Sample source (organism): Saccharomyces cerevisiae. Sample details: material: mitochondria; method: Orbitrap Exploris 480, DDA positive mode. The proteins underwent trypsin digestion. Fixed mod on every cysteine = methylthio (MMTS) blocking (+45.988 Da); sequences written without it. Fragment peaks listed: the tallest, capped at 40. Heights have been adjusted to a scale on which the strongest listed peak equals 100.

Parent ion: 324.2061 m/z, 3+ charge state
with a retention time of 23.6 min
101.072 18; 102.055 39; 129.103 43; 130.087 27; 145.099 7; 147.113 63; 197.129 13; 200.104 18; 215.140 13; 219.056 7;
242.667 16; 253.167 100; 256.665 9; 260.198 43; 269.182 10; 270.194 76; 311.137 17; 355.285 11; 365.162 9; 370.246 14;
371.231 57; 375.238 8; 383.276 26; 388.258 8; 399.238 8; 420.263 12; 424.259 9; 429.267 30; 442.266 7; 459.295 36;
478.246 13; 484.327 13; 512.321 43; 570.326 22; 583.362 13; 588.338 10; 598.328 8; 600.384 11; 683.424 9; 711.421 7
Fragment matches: {"147.113": "y1 +K", "260.198": "y2 +L", "388.258": "y3 +Q", "459.295": "y4 +A", "588.338": "y5 +E", "429.267": "y7++ +RL", "270.194": "b2 +LR", "383.276": "b3 +L", "512.321": "b4 +E", "256.665": "b4++", "583.362": "b5 +A", "711.421": "b6 +Q", "129.103": "y1-H2O", "130.087": "y1-NH3", "370.246": "y3-H2O", "371.231": "y3-NH3", "442.266": "y4-NH3", "570.326": "y5-H2O", "420.263": "y7-H2O++", "253.167": "b2-NH3", "355.285": "a3", "484.327": "a4", "683.424": "a6", "200.104": "internal AQ", "399.238": "internal RLE", "101.072": "immonium Q", "102.055": "immonium E"}
First choice: LRLEAQLK (near certain)
Molecular formula: C43H79N13O12
Monoisotopic mass: 969.5971 Da
Mass error: -0.7 ppm
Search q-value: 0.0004
Source protein: Small ribosomal subunit protein uS14m (MRP2, P10663)
Neutral mass: 969.596 Da